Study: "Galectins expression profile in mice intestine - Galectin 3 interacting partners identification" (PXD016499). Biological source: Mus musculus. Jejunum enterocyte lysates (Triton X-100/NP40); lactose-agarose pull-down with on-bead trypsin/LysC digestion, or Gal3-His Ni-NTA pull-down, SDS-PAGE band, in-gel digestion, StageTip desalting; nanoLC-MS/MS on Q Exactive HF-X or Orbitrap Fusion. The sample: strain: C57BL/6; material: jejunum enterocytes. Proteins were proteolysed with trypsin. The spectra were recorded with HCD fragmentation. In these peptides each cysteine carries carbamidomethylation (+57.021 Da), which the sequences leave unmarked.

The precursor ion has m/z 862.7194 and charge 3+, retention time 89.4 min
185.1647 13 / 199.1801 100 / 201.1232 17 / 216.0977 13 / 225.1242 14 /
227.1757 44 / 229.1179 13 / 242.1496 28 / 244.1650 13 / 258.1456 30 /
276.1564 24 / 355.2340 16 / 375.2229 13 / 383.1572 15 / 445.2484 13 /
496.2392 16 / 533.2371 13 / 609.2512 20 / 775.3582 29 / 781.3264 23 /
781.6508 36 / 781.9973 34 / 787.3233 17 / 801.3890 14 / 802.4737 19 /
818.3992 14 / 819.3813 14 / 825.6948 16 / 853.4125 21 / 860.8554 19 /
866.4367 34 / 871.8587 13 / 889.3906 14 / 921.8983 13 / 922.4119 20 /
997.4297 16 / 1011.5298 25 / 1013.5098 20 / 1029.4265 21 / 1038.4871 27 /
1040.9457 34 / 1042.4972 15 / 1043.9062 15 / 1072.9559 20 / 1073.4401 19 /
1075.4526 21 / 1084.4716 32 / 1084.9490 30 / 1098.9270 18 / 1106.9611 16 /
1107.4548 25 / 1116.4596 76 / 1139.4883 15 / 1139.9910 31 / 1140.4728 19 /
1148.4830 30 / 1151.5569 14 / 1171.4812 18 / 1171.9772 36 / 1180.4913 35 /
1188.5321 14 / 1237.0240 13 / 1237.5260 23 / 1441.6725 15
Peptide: ILQSSSEVGYDAM(ox)LGDFVNMVEK plus a calcium ion in place of two protons (+37.947 Da), site not determined [strong, 90%]
Protein match: 60 kDa heat shock protein, mitochondrial (Hspd1, P63038)
Taxon: Mus musculus
Precursor neutral mass: 2585.136 Da
Peak assignments: 276.1564: y2 +EK; 375.2229: y3 +V; 866.4367: y7; 1038.4871: y9 +GD; 1151.5569: y10 +L; 871.8587: y15^2; 1029.4265: y18^2 +SEV; 1072.9559: y19^2 +S; 1116.4596: y20^2 +S; 1180.4913: y21^2 +Q; 787.3233: y21^3; 1237.0240: y22^2 +L; 227.1757: b2 +IL; 355.2340: b3 +Q; 258.1456: y2-H2O; 997.4297: y18-CH4SO^2; 1040.9457: y19-CH4SO^2; 1107.4548: y20-H2O^2; 1148.4830: y21-CH4SO^2; 1171.4812: y21-H2O^2; 1171.9772: y21-NH3^2; 199.1801: a2; 1237.5260: y22^2 isotope